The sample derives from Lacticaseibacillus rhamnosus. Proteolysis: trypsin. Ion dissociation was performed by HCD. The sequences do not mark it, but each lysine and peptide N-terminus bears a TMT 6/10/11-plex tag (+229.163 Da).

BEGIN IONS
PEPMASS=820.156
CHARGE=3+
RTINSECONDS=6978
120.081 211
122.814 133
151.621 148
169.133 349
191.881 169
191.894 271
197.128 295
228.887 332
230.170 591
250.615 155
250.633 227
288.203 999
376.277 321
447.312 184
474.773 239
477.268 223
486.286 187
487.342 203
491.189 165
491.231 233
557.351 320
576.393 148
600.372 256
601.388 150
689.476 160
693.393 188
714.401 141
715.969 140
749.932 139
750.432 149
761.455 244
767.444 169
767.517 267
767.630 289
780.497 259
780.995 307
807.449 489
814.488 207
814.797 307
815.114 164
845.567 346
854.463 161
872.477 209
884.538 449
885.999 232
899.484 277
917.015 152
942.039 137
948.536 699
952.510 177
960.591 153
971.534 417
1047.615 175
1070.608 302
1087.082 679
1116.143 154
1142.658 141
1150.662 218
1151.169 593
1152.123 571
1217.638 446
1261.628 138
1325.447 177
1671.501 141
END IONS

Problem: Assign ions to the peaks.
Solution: 230.17 cleaved tag; 376.28 y1+; 486.29 b3+; 576.39 y3+; 689.48 y4+; 693.39 b9++; 715.97 y9++; 749.93 b10++; 750.43 b10++ iso1; 780.50 y10++; 781.00 y10++ iso1; 807.45 b11++; 814.49 precursor-NH3+++; 845.57 y6+; 899.48 b7+; 942.04 b14++; 960.59 y7+

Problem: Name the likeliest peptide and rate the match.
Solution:
1) ANAALNDEKIDGVLTVK 99%

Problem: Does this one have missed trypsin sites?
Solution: n = 1; after K9.

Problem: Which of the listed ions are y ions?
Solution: y1, y3, y4, y6, y7, y9 and y10.